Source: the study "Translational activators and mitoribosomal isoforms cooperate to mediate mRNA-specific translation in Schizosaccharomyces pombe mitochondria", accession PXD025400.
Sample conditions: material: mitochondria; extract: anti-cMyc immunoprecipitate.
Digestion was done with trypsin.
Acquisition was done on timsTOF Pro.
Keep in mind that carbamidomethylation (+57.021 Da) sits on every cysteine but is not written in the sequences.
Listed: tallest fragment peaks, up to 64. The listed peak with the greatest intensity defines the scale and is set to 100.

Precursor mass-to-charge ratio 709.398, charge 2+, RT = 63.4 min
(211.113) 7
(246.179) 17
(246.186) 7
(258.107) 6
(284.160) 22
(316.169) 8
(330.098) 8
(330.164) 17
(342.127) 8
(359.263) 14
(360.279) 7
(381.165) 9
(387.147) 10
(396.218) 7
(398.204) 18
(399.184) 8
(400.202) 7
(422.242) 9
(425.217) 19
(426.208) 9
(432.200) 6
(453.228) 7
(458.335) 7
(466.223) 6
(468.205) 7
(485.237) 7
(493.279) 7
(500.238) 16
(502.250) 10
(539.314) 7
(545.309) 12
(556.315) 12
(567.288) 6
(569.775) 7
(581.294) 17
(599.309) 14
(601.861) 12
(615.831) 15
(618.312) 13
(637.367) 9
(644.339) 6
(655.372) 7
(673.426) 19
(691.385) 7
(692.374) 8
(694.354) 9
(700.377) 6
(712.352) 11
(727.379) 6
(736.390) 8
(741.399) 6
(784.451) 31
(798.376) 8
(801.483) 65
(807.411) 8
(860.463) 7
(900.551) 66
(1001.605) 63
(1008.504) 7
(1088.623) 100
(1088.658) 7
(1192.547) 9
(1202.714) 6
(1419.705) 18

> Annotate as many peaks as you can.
[(246.18, "y2 +VK"), (359.26, "y3 +L"), (458.34, "y4 +V"), (673.43, "y6 +NT"), (801.48, "y7 +Q"), (900.55, "y8 +V"), (1001.61, "y9 +T"), (1088.62, "y10 +S"), (330.16, "b3 +SEL"), (784.45, "y7-NH3"), (399.18, "b4-H2O"), (500.24, "b5-H2O"), (599.31, "b6-H2O")]

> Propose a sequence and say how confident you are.
SELSTVQNTVLVK
Estimated probability: 99%